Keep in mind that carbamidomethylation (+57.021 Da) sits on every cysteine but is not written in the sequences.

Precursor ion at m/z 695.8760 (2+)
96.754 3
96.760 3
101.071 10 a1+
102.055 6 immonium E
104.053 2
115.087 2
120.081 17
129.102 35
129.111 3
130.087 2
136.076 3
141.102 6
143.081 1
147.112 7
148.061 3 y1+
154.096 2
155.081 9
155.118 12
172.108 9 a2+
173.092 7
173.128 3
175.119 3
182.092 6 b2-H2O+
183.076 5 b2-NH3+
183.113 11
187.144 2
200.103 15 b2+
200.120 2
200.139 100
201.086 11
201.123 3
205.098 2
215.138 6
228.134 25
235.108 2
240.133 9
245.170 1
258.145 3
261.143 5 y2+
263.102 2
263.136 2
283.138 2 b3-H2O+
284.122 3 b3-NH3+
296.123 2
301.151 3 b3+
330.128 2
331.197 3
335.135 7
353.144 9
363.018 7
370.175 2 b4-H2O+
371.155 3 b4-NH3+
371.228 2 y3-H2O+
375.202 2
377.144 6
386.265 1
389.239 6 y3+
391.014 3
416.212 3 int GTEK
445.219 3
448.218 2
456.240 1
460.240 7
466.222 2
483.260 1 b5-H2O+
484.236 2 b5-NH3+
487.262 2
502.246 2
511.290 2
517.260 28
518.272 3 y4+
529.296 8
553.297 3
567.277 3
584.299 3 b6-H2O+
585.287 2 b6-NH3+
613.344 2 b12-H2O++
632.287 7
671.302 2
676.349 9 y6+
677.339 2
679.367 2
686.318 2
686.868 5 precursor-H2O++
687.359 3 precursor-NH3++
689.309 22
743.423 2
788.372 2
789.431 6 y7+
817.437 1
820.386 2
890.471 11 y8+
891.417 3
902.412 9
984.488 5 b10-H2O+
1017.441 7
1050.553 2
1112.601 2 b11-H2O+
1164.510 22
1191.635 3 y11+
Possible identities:
1) QATSLTIGTEKIE (0.99)
Modifications: none; Chemical formula: C59H103N15O23; Theoretical neutral mass: 1389.7351 Da; Mass error: +1.7 ppm; Cleavages seen: 9 of 12; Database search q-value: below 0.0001; Protein: Heat shock 70 kDa protein 14 (TRIADDRAFT_61844, B3SC45)

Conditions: The origin of the sample is Trichoplax sp. H2. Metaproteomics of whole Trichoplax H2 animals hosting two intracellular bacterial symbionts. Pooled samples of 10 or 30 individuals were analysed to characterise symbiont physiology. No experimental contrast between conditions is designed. Experimental condition: material: whole animals. The peptides result from digestion with trypsin. Instrument: Q Exactive (fragmentation by HCD).